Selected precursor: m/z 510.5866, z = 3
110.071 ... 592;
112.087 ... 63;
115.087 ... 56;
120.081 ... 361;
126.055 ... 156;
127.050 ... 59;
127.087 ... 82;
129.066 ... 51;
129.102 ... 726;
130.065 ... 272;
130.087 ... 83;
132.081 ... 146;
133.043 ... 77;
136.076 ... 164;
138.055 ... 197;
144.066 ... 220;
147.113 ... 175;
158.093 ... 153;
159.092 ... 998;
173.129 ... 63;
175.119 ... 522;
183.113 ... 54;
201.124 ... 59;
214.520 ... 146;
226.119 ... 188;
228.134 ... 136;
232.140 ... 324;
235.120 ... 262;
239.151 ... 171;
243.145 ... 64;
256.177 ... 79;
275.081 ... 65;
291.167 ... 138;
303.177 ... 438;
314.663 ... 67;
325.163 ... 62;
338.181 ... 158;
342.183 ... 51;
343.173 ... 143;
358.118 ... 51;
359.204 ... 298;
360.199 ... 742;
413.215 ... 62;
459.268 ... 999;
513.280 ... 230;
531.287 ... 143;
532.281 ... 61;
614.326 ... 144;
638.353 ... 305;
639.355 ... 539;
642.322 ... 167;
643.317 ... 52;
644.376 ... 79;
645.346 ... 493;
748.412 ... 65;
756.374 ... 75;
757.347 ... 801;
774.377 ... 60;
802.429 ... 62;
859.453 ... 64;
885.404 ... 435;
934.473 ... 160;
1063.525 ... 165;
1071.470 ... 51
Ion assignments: {"459.268": "y4", "159.092": "imm. W", "757.347": "b6", "360.199": "y3", "175.119": "y1", "645.346": "y5", "885.404": "b7", "120.081": "b2-NH3++", "232.140": "y2", "513.280": "b4", "239.151": "b2-NH3", "642.322": "b5", "158.093": "y1-NH3", "614.326": "a5", "343.173": "y3-NH3", "228.134": "internal VQ", "256.177": "b2", "756.374": "y6-NH3", "314.663": "y5-NH3++", "112.087": "imm. R-NH3"}
Top hit: VRQEEDQWVQGR (very high)
PTMs: none; Error: -0.2 ppm; Matched intensity: 50%; Backbone bonds with an ion: 9 of 11; Protein: Amine oxidase (DPMN_110670, A0A9D4QP63); Residues: 605-616; Order not shown by the fragments: V1-R2, Q3-E4

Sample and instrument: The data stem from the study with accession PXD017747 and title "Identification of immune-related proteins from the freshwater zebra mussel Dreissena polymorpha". Source species: Dreissena polymorpha. The proteins were cleaved with trypsin. Spectra were acquired on Q Exactive HF.